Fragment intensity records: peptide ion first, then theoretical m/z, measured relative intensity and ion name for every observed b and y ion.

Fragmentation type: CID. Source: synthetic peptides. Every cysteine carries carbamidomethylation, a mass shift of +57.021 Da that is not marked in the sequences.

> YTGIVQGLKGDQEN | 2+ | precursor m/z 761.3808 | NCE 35
(262.1034,4) <y2>
(265.1183,6) <b2>
(322.1397,6) <b3>
(390.1619,10) <y3>
(402.1983,1) <y7++>
(435.2238,27) <b4>
(494.7383,2) <y9++>
(505.1889,3) <y4>
(509.2900,4) <b10++>
(534.2922,31) <b5>
(544.2725,5) <y10++>
(562.2103,17) <y5>
(566.8035,5) <b11++>
(600.8146,3) <y11++>
(629.3253,23) <y12++>
(630.8328,15) <b12++>
(662.3508,40) <b6>
(679.8492,6) <y13++>
(690.3053,55) <y6>
(695.3541,56) <b13++>
(719.3723,11) <b7>
(803.3893,15) <y7>
(832.4564,33) <b8>
(860.4108,100) <y8>
(960.5513,34) <b9>
(988.4694,50) <y9>
(1017.5728,9) <b10>
(1087.5378,90) <y10>
(1132.5997,27) <b11>
(1200.6219,3) <y11>
(1257.6433,16) <y12>
(1260.6583,26) <b12>
(1389.7009,6) <b13>

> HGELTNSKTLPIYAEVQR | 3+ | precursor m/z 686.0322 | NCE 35
(195.0876,1) <b2>
(303.1775,1) <y2>
(324.1302,4) <b3>
(326.6561,9) <b6++>
(402.2459,4) <y3>
(434.2196,1) <b8++>
(437.2143,5) <b4>
(484.7434,10) <b9++>
(488.2665,24) <y8++>
(531.2885,8) <y4>
(538.2620,4) <b5>
(541.2855,25) <b10++>
(544.8086,5) <y9++>
(589.8118,3) <b11++>
(595.3324,2) <y10++>
(602.3256,14) <y5>
(646.3539,6) <b12++>
(652.3049,8) <b6>
(659.3799,2) <y11++>
(702.8959,3) <y12++>
(727.8856,3) <b13++>
(739.3369,10) <b7>
(759.9174,3) <y13++>
(763.4041,4) <b14++>
(765.3890,33) <y6>
(810.4412,8) <y14++>
(827.9254,4) <b15++>
(867.4319,25) <b8>
(877.4596,2) <b16++>
(878.4730,11) <y7>
(931.5045,12) <y16++>
(941.4889,2) <b17++>
(960.0153,24) <y17++>
(968.4796,1) <b9>
(975.5258,100) <y8>
(1081.5636,15) <b10>
(1088.6099,8) <y9>
(1189.6576,10) <y10>

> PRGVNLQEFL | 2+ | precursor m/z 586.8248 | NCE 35
(254.1611,4) <b2>
(279.1703,28) <y2>
(311.1826,2) <b3>
(383.2219,8) <b7++>
(408.2129,5) <y3>
(410.2510,10) <b4>
(447.7432,43) <b8++>
(521.2775,100) <b9++>
(524.2939,12) <b5>
(536.2715,8) <y4>
(637.3780,23) <b6>
(649.3555,3) <y5>
(763.3985,2) <y6>
(765.4366,40) <b7>
(894.4792,65) <b8>
(919.4883,2) <y8>
(1041.5476,5) <b9>

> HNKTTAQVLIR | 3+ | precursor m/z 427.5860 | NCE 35
(175.1190,19) <y1>
(190.6057,1) <b3++>
(201.1472,3) <y3++>
(241.1295,1) <b4++>
(250.6814,7) <y4++>
(252.1091,3) <b2>
(288.2030,25) <y2>
(291.6534,3) <b5++>
(314.7107,17) <y5++>
(327.1719,22) <b6++>
(350.2292,17) <y6++>
(380.2041,6) <b3>
(391.2012,49) <b7++>
(400.7531,6) <y7++>
(401.2871,100) <y3>
(440.7354,31) <b8++>
(451.2769,2) <y8++>
(481.2518,7) <b4>
(497.2774,12) <b9++>
(500.3555,84) <y4>
(515.3244,16) <y9++>
(553.8195,9) <b10++>
(572.3458,3) <y10++>
(582.2994,36) <b5>
(628.4141,33) <y5>
(653.3365,18) <b6>
(699.4512,6) <y6>
(781.3951,8) <b7>
(800.4988,1) <y7>
(880.4636,1) <b8>

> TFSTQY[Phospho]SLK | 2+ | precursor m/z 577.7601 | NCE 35
(249.1234,28) <b2>
(336.1554,4) <b3>
(347.2289,3) <y3>
(410.1860,1) <y6++>
(437.2031,3) <b4>
(453.7021,10) <y7++>
(527.2363,10) <y8++>
(565.2617,3) <b5>
(590.2585,8) <y4>
(718.3171,7) <y5>
(808.2913,1) <b6>
(819.3648,15) <y6>
(906.3969,100) <y7>
(1008.4074,3) <b8>

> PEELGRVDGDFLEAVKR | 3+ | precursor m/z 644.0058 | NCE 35
(201.6448,2) <y3++>
(227.1026,5) <b2>
(237.1634,4) <y4++>
(301.6847,6) <y5++>
(303.2139,9) <y2>
(341.6796,4) <b6++>
(356.1452,3) <b3>
(358.2267,13) <y6++>
(391.2138,5) <b7++>
(402.2823,16) <y3>
(431.7609,48) <y7++>
(448.7273,10) <b8++>
(469.2293,3) <b4>
(473.3195,49) <y4>
(477.2380,4) <b9++>
(489.2744,8) <y8++>
(517.7851,42) <y9++>
(526.2507,7) <b5>
(534.7515,23) <b10++>
(575.2986,22) <y10++>
(602.3621,100) <y5>
(608.2856,25) <b11++>
(624.8328,27) <y11++>
(664.8277,8) <b12++>
(682.3519,30) <b6>
(702.8834,3) <y12++>
(715.4461,58) <y6>
(729.3490,13) <b13++>
(731.3940,4) <y13++>
(764.8676,8) <b14++>
(781.4203,37) <b7>
(787.9361,5) <y14++>
(814.4017,6) <b15++>
(852.4574,11) <y15++>
(862.5145,22) <y7>
(878.4492,6) <b16++>
(896.4472,37) <b8>
(916.9787,9) <y16++>
(953.4687,7) <b9>
(977.5414,9) <y8>
(1034.5629,10) <y9>
(1068.4956,51) <b10>
(1149.5898,9) <y10>
(1215.5641,24) <b11>
(1328.6481,4) <b12>
(1457.6907,2) <b13>

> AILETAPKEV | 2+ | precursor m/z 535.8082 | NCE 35
(185.1284,17) <b2>
(247.1288,3) <y2>
(298.2125,17) <b3>
(322.6843,2) <y6++>
(375.2238,7) <y3>
(387.2056,1) <y7++>
(412.7475,2) <b8++>
(427.2551,27) <b4>
(443.7477,45) <y8++>
(472.2766,100) <y4>
(477.2687,42) <b9++>
(500.2897,6) <y9++>
(528.3028,20) <b5>
(543.3137,23) <y5>
(599.3399,62) <b6>
(644.3614,48) <y6>
(696.3926,2) <b7>
(773.4039,34) <y7>
(824.4876,13) <b8>
(886.4880,43) <y8>
(953.5302,29) <b9>

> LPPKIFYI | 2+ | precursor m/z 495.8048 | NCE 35
(211.1441,25) <b2>
(295.1652,5) <y2>
(390.7364,11) <y6++>
(430.2574,14) <b7++>
(436.2918,1) <b4>
(439.2627,71) <y7++>
(442.2336,2) <y3>
(549.3759,2) <b5>
(683.4127,1) <y5>
(696.4443,5) <b6>
(780.4655,100) <y6>
(859.5076,12) <b7>
(877.5182,4) <y7>